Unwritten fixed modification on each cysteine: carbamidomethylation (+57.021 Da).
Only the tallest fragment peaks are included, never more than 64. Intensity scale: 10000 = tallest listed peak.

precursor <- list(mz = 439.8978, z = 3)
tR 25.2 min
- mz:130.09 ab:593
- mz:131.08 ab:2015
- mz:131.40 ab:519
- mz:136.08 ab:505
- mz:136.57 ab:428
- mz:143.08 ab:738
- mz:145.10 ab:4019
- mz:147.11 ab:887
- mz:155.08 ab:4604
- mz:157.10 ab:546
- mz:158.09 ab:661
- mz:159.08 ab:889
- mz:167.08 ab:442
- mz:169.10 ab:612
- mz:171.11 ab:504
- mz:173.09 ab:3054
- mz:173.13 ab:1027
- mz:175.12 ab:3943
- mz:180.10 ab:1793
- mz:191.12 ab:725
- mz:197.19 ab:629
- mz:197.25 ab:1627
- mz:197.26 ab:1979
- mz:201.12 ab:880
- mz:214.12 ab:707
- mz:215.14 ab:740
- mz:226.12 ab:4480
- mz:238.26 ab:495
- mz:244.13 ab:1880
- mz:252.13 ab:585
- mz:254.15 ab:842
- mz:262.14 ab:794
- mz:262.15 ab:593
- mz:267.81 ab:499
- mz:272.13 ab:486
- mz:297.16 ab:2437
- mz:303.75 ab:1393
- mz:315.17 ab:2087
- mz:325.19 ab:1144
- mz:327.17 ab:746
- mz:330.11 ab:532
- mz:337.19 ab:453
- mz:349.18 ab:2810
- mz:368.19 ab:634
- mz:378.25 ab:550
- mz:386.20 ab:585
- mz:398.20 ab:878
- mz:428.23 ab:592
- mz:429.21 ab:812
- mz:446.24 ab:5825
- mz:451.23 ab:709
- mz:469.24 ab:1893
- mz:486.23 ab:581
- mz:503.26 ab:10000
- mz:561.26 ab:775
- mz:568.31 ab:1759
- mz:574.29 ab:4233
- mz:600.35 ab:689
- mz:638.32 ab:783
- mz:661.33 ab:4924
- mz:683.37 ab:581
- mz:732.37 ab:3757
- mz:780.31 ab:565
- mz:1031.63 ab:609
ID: ATAAATVASAGPSSR
ID confidence: near certain
Theoretical neutral mass: 1316.6684 Da | From protein: Microtubule-associated protein (MAP4, A0A3Q2LJQ0) | Order taken from the database: A1-T2, T6-V7
Labelled peaks: 175.12 [y1] | 262.15 [y2] | 349.18 [y3] | 446.24 [y4] | 503.26 [y5] | 252.13 [y5^2] | 574.29 [y6] | 661.33 [y7] | 732.37 [y8] | 173.09 [b2] | 244.13 [b3] | 315.17 [b4] | 386.20 [b5] | 158.09 [y1-NH3] | 428.23 [y4-H2O] | 429.21 [y4-NH3] | 486.23 [y5-NH3] | 155.08 [b2-H2O] | 226.12 [b3-H2O] | 297.16 [b4-H2O] | 368.19 [b5-H2O] | 469.24 [b6-H2O] | 568.31 [b7-H2O] | 145.10 [a2] | 131.08 [internal-AS-CO] | 143.08 [internal-AA] | 159.08 [internal-AS] | 171.11 [internal-VA] | 173.13 [internal-TV-CO] | 201.12 [internal-TV] | 214.12 [internal-AAA] | 272.13 [internal-PSS]

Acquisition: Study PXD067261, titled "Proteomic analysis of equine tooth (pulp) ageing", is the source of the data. The sample was sourced from Equus caballus. Experimental condition: material: dental pulp of cheek tooth; extract: guanidine hydrochloride extract. Cleavage enzyme: trypsin. The experiment used Q Exactive HF as its mass spectrometer.